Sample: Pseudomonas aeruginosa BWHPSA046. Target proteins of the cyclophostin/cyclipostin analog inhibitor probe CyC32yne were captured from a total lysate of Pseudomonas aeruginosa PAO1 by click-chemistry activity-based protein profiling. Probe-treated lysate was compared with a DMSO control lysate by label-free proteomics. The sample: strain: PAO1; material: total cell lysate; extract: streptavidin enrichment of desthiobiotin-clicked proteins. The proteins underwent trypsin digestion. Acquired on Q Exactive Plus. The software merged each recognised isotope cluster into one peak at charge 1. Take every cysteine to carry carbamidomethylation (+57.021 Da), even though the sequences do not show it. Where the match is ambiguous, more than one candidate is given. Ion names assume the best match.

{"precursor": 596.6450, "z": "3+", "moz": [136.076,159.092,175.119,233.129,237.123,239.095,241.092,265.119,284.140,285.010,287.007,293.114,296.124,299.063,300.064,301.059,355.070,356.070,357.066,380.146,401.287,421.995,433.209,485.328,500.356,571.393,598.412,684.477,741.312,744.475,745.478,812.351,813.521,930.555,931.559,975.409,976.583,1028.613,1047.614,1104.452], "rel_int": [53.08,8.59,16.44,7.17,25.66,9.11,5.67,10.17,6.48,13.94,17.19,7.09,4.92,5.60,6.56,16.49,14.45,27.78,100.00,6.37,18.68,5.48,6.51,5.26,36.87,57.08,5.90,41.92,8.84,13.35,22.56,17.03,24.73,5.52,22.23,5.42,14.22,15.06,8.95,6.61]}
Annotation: [(175.12, "y1 +R"), (401.29, "y3 +II"), (500.36, "y4 +V"), (571.39, "y5 +A"), (684.48, "y6 +L"), (813.52, "y7 +E"), (976.58, "y8 +Y"), (1047.61, "y9 +A"), (265.12, "b2 +TY"), (380.15, "b3 +D"), (741.31, "b6 +PTY"), (812.35, "b7 +A"), (975.41, "b8 +Y"), (1104.45, "b9 +E"), (237.12, "a2"), (293.11, "YE internal"), (433.21, "PTYA internal"), (136.08, "imm. Y")]
Plausible peptides:
1) TYDPTYAYELAVIIR	near certain, 99%
Elemental formula: C84H126N18O25 | Mass error: -0.5 ppm | Intensity explained: 52% | Bond coverage: 10 of 14 | Taxon: Pseudomonas aeruginosa | Observed mass: 1786.913 Da | Order taken from the database: T1-Y2, P4-Y6